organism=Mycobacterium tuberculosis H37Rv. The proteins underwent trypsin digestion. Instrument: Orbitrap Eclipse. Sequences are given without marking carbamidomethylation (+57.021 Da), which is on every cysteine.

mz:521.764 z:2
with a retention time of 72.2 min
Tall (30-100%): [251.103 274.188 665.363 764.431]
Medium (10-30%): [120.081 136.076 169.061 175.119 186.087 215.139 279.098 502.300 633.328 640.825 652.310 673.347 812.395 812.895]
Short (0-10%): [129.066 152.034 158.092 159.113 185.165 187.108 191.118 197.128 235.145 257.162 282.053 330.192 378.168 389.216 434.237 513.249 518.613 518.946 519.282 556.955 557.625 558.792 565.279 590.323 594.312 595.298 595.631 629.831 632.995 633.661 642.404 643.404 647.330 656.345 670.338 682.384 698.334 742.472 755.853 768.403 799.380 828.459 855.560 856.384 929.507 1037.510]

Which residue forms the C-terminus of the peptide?
Arginine, written R.

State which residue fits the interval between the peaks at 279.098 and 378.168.
The observed gap, 99.070, agrees with the residue mass of valine (V), 99.068.

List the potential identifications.
DYVYIDVR
Certainty: very strong, 99%

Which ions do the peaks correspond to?
y2 at 274.19, a2 at 251.10, y5 at 665.36, y6 at 764.43, b2 at 279.10, y1 at 175.12, imm(Y) at 136.08, y4 at 502.30, y3 at 389.22, p-NH3²⁺ at 513.25, y2-NH3 at 257.16, b3 at 378.17, y1-NH3 at 158.09

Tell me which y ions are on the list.
y1, y2, y3, y4, y5 and y6.